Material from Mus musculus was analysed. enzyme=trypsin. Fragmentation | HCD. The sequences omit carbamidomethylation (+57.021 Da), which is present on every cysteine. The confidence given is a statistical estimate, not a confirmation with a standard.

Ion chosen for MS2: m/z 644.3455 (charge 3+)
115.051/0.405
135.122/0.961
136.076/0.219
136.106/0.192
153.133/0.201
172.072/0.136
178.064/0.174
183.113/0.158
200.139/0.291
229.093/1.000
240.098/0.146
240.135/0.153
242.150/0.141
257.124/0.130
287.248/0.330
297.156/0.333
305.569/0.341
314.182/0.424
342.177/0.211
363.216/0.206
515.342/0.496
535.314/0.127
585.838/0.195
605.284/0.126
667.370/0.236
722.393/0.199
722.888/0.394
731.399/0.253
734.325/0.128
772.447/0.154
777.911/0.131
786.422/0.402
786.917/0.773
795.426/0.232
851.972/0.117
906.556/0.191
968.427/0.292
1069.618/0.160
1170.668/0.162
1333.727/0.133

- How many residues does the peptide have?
  Its length is 16 residues.

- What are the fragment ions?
  153.133: y(1)+
287.248: y(2)+
515.342: y(4)+
772.447: y(6)+
906.556: y(7)+
1069.618: y(8)+
535.314: y(8)++
1170.668: y(9)+
585.838: y(9)++
1333.727: y(10)+
667.370: y(10)++
731.399: y(11)++
795.426: y(12)++
851.972: y(13)++
115.051: b(2)+
229.093: b(3)+
342.177: b(4)+
135.122: y(1)-H2O+
136.106: y(1)-NH3+
314.182: y(5)-NH3++
722.393: y(11)-H2O++
722.888: y(11)-NH3++
786.422: y(12)-H2O++
786.917: y(12)-NH3++
172.072: internal GN
242.150: internal IQ
257.124: internal QQ
363.216: internal PMK[+6.0201]
136.076: Imm-Y

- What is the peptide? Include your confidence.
  GGNIQQYTYK[+6.0201]QEPMK[+6.0201]K[+6.0201]
P(correct): 99%
Runners-up: none

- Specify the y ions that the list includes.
  y1, y2, y4, y6, y7, y8, y9, y10, y11, y12 and y13.

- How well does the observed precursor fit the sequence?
  Calculated m/z 644.3445 implies an error of +1.6 ppm.

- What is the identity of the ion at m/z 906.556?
  What appears at m/z 906.556 is y(7)+, namely the last 7 residues (KQEPMKK), charge 1+.

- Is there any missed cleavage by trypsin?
  Zero missed sites.